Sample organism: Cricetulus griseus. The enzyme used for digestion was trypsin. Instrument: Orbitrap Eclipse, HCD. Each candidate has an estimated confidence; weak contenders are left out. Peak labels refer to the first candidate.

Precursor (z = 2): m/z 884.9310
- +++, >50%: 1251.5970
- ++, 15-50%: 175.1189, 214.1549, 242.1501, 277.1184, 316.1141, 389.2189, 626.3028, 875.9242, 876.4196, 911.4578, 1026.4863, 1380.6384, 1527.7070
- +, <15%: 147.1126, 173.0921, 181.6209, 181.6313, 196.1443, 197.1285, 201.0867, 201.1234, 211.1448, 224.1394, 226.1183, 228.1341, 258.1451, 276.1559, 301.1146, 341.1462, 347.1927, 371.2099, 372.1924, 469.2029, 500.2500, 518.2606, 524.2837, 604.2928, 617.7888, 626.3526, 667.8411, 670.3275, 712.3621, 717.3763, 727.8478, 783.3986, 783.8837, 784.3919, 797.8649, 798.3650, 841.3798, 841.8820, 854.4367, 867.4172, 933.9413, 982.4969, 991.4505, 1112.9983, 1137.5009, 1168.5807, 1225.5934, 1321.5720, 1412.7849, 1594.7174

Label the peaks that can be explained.
175.1189,y1
524.2837,y4
712.3621,y6
783.3986,y7
911.4578,y8
1026.4863,y9
1251.5970,y11
626.3028,y11^2
1380.6384,y12
1527.7070,y13
242.1501,b2
389.2189,b3
518.2606,b4
617.7888,y11-NH3^2
224.1394,b2-H2O
371.2099,b3-H2O
372.1924,b3-NH3
500.2500,b4-H2O
841.3798,b7-NH3
214.1549,a2
875.9242,parent-H2O^2
876.4196,parent-NH3^2
226.1183,internal PQ
277.1184,internal FE
341.1462,internal PQD
469.2029,internal PQDQ

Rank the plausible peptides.
QLFEPQDQASTSYVR
Estimated confidence: almost certain

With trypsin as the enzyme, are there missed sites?
None present.

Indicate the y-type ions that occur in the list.
y1, y4, y6, y7, y8, y9, y11, y12 and y13.

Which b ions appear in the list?
b2, b3 and b4.